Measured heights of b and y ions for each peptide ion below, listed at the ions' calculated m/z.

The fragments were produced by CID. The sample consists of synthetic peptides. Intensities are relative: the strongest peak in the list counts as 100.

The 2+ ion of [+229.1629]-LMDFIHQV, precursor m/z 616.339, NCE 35
246.145 3 y2+
248.648 2 y4++
343.254 3 b1+
383.204 10 y3+
474.295 1 b2+
493.770 22 b6++
496.288 1 y4+
557.799 100 b7++
589.322 24 b3+
643.356 9 y5+
736.390 6 b4+
758.383 1 y6+
849.474 32 b5+
889.424 3 y7+
986.533 21 b6+

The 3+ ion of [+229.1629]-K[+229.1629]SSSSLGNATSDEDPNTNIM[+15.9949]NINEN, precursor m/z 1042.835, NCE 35
376.146 3 y3+
424.766 1 b4++
468.282 2 b5++
489.230 2 y4+
524.824 6 b6++
553.335 2 b7++
587.428 1 b1+
603.273 3 y5+
610.356 9 b8++
645.875 8 b9++
674.460 1 b2+
696.398 13 b10++
739.914 7 b11++
750.309 8 y6+
797.428 13 b12++
861.949 42 b13++
863.393 9 y7+
919.463 100 b14++
935.556 2 b5+
967.989 3 b15++
977.436 9 y8+
1025.010 25 b16++
1075.534 13 b17++
1078.483 3 y9+
1132.556 16 b18++
1189.098 46 b19++
1192.526 1 y10+
1262.615 25 b20++
1289.579 18 y11+
1290.742 11 b9+
1319.637 10 b21++
1376.179 62 b22++
1404.606 9 y12+
1433.200 10 b23++
1497.722 1 b24++
1648.676 1 y14+
1735.708 2 y15+
1836.755 1 y16+
1837.918 3 b14+

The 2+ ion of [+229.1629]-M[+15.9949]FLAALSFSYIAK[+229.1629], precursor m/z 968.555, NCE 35
376.276 35 y1+
377.206 8 b1+
447.313 38 y2+
522.800 1 y7++
524.274 8 b2+
560.397 17 y3+
637.358 16 b3+
706.921 7 y11++
708.395 35 b4+
723.460 19 y4+
779.432 56 b5+
780.455 8 y12++
810.492 49 y5+
892.516 43 b6+
957.561 43 y6+
979.548 19 b7+
1044.593 100 y7+
1126.617 9 b8+
1157.677 52 y8+
1213.649 7 b9+
1228.714 38 y9+
1299.751 54 y10+
1376.712 5 b10+
1412.835 17 y11+
1489.796 17 b11+
1559.903 18 y12+
1560.833 26 b12+

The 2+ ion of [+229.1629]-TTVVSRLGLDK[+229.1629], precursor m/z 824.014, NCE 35
331.218 5 b1+
376.276 73 y1+
432.266 5 b2+
437.271 3 b6++
491.303 5 y2+
522.324 2 b8++
531.334 10 b3+
558.851 1 y8++
578.866 6 b9++
604.387 2 y3+
608.385 2 y9++
630.402 11 b4+
636.380 100 b10++
658.909 4 y10++
661.408 10 y4+
717.434 8 b5+
774.492 23 y5+
873.536 9 b6+
930.593 3 y6+
986.620 4 b7+
1017.625 9 y7+
1043.641 3 b8+
1116.694 11 y8+
1156.725 6 b9+
1215.762 5 y9+
1271.752 94 b10+
1316.810 7 y10+

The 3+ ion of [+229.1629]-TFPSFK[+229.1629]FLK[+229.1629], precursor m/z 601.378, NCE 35
331.218 15 b1+
376.276 17 y1+
478.286 24 b2+
489.360 11 y2+
497.347 13 y4++
570.881 5 y5++
583.852 22 b6++
614.397 6 y6++
636.428 13 y3+
657.387 19 b7++
662.923 100 y7++
713.929 22 b8++
736.458 56 y8++
809.440 3 b5+
993.686 2 y4+
1166.697 2 b6+
1313.766 1 b7+

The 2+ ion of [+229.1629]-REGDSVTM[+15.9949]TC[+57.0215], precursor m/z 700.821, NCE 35
561.277 17 b8++
611.800 33 b9++
687.362 100 b4+

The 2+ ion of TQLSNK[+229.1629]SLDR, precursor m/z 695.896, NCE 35
230.114 9 b2+
290.146 3 y2+
343.198 3 b3+
403.230 3 y3+
424.264 6 y5++
430.230 4 b4+
451.269 4 b6++
481.285 7 y6++
490.262 13 y4+
494.785 5 b7++
524.801 11 y7++
544.273 6 b5+
551.327 9 b8++
581.343 37 y8++
608.840 10 b9++
645.372 14 y9++
847.520 7 y5+
901.530 11 b6+
961.563 3 y6+
988.562 8 b7+
1048.595 16 y7+
1101.646 5 b8+
1161.679 21 y8+
1216.673 100 b9+

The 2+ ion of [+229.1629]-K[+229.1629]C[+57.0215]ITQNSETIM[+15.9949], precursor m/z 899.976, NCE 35
545.328 5 b5++
587.428 5 b1+
602.350 7 b6++
645.866 5 b7++
710.303 50 y6+
747.459 3 b2+
760.911 100 b9++
817.453 48 b10++
860.543 9 b3+
961.591 5 b4+
1089.649 5 b5+
1203.692 5 b6+
1290.724 2 b7+
1419.767 7 b8+
1520.814 3 b9+